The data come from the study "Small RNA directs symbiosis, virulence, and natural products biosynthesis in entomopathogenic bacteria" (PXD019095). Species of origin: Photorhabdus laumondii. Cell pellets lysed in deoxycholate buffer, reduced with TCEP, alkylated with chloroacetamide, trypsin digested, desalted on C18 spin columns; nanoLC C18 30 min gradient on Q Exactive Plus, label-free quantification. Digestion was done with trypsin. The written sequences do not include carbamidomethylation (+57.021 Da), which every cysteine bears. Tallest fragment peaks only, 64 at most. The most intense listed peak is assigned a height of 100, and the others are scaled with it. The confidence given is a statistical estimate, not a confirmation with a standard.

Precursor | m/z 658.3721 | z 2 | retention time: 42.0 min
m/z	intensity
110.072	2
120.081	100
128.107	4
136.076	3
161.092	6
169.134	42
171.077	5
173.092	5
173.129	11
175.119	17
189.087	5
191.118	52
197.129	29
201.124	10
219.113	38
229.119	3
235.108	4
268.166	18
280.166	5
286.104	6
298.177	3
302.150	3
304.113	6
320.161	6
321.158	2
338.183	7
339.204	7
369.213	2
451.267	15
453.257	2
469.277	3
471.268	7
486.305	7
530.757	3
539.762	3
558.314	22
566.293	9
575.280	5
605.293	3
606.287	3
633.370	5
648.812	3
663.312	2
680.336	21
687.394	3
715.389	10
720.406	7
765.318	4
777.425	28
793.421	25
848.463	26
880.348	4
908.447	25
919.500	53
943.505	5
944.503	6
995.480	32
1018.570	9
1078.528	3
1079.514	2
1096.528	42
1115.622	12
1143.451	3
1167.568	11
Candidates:
1) VTPVAAGSFPLTR | very strong
Calculated monoisotopic mass: 1314.7296 Da
Mass error: +0.0 ppm
Intensity explained: 42%
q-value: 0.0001
Neutral mass: 1314.730 Da
Peak identities:
110.072	2	unknown
120.081	100	F immonium
128.107	4	unknown
136.076	3	unknown
161.092	6	unknown
169.134	42	unknown
171.077	5	unknown
173.092	5	unknown
173.129	11	a2
175.119	17	y1
189.087	5	unknown
191.118	52	unknown
197.129	29	unknown
201.124	10	b2
219.113	38	unknown
229.119	3	unknown
235.108	4	unknown
268.166	18	int(PVA)
280.166	5	b3-H2O
286.104	6	unknown
298.177	3	b3
302.150	3	unknown
304.113	6	unknown
320.161	6	unknown
321.158	2	unknown
338.183	7	unknown
339.204	7	int(PVAA)
369.213	2	int(TPVA)
451.267	15	unknown
453.257	2	unknown
469.277	3	y4-NH3
471.268	7	unknown
486.305	7	y4
530.757	3	unknown
539.762	3	unknown
558.314	22	y11++
566.293	9	unknown
575.280	5	unknown
605.293	3	unknown
606.287	3	unknown
633.370	5	y5
648.812	3	unknown
663.312	2	unknown
680.336	21	unknown
687.394	3	unknown
715.389	10	unknown
720.406	7	y6
765.318	4	unknown
777.425	28	y7
793.421	25	unknown
848.463	26	y8
880.348	4	unknown
908.447	25	unknown
919.500	53	y9
943.505	5	unknown
944.503	6	unknown
995.480	32	unknown
1018.570	9	y10
1078.528	3	unknown
1079.514	2	unknown
1096.528	42	unknown
1115.622	12	y11
1143.451	3	unknown
1167.568	11	unknown
Likely also present: FATSDLNDLYR, charge 2, m/z 657.82; its peaks: b2 219.11, b3 320.16, y2 338.18, y3 451.27, y4 566.29, y5 680.34, y6 793.42, y7 908.45, y8 995.48, y9 1096.53, y10 1167.57